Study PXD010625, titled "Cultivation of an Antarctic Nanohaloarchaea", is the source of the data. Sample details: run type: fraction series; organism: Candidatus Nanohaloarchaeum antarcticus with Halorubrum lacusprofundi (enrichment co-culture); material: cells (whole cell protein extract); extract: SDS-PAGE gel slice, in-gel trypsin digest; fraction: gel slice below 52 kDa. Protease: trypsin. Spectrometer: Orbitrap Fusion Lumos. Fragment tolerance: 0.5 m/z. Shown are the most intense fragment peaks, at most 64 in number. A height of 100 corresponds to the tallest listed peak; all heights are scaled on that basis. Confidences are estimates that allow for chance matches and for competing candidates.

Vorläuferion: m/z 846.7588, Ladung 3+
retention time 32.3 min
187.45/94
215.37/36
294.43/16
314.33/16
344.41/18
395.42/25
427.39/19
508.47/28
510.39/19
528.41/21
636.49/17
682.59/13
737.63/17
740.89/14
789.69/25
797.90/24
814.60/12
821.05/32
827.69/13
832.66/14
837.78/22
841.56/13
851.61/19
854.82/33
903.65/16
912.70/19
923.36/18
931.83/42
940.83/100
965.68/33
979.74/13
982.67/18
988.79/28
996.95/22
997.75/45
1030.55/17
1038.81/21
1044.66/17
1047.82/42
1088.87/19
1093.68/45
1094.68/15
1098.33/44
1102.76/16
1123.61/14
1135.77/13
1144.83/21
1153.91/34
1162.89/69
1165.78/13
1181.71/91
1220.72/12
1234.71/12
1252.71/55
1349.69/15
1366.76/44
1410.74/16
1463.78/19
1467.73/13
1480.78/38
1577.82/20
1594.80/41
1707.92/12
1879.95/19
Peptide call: TIETTLGDLNNNASENNTKLTFK (confident)
Formula: C107H176N30O41
Precursor error: -2.5 ppm
Share of listed intensity explained: 57%
Backbone bonds with an ion: 19 of 22
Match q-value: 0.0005
Residues the ladder does not order: T1-I2, G7-D8, F22-K23
Annotation: {"b2": 215.37, "y2": 294.43, "b3": 344.41, "y3": 395.42, "b4-H2O": 427.39, "y4": 508.47, "b5-H2O": 528.41, "y5": 636.49, "y6": 737.63, "y13^2": 740.89, "y14^2": 797.90, "y7": 851.61, "y15^2": 854.82, "y17^2": 940.83, "y8": 965.68, "y18^2": 996.95, "y19-H2O^2": 1038.81, "y19^2": 1047.82, "y9": 1094.68, "y20^2": 1098.33, "y21^2": 1162.89, "y10": 1181.71, "y11-H2O": 1234.71, "y11": 1252.71, "y12": 1366.76, "y13-NH3": 1463.78, "y13": 1480.78, "y14-NH3": 1577.82, "y14": 1594.80, "y15": 1707.92, "y17": 1879.95}